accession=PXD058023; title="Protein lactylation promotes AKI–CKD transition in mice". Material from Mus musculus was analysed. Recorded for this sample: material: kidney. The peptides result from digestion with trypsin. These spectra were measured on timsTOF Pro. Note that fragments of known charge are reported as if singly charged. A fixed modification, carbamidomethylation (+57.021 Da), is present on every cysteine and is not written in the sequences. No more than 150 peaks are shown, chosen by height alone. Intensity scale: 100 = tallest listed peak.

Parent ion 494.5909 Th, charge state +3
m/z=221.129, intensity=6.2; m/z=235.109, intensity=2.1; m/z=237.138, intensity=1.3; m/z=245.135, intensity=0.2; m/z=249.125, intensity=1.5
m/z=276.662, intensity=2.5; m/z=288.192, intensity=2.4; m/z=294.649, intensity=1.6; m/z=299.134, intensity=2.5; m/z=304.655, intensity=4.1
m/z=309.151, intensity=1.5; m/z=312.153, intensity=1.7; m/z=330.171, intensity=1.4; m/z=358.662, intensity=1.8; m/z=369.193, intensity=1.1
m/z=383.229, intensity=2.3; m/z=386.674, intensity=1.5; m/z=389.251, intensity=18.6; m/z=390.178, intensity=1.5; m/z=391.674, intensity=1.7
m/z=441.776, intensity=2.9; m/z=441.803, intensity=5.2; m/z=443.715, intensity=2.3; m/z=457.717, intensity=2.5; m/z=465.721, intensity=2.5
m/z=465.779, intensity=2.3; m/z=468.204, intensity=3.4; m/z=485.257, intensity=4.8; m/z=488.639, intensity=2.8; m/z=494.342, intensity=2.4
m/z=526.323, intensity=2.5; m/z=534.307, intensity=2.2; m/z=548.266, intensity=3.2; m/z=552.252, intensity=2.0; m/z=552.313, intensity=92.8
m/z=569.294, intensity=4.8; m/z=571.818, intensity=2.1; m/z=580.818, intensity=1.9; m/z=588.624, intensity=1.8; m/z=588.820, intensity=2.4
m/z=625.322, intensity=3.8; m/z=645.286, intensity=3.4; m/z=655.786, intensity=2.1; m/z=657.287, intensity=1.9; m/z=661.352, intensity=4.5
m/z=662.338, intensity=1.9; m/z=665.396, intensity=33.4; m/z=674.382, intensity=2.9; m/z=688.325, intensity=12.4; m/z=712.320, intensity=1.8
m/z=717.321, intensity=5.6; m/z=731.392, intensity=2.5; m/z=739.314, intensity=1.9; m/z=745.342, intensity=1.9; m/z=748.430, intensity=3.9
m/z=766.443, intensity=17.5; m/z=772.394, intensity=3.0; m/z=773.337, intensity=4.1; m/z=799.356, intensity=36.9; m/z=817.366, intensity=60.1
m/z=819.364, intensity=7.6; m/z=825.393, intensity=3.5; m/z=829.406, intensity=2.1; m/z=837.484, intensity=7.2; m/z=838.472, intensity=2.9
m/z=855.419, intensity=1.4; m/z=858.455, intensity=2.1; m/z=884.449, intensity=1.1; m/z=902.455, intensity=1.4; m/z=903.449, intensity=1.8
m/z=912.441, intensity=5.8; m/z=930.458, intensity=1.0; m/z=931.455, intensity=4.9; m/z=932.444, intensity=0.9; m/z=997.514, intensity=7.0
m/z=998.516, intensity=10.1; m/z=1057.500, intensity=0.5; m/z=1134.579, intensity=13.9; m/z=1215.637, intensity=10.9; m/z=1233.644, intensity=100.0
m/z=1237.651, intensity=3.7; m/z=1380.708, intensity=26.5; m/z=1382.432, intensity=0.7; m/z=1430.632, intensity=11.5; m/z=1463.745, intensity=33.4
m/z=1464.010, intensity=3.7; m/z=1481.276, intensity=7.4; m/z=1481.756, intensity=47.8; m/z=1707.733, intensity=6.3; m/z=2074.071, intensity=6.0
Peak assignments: 221.129 a2+ | 249.125 b2+ | 276.662 y3++ | 358.662 b6++ | 389.251 y2+ | 465.721 b8++ | 468.204 internal-VHCA | 485.257 b4+ | 534.307 y3-H2O+ | 552.313 y3+ | 645.286 b5+ | 665.396 y4+ | 748.430 y5-H2O+ | 766.443 y5+ | 799.356 b7-H2O+ | 817.366 b7+ | 837.484 y6+ | 902.455 a8+ | 912.441 b8-H2O+ | 930.458 b8+ | 997.514 y7+ | 1134.579 y8+ | 1215.637 y9-H2O+ | 1233.644 y9+ | 1380.708 y10+ | 1481.756 precursor+
Peptide call: TFVHCATIYK[hydroxyisobutyryl]R, probability 0.90
Chemical formula: C67H104N18O18S | Monoisotopic mass: 1480.7497 Da | Intensity explained: 69% | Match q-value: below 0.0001 | Precursor neutral mass: 1480.751 Da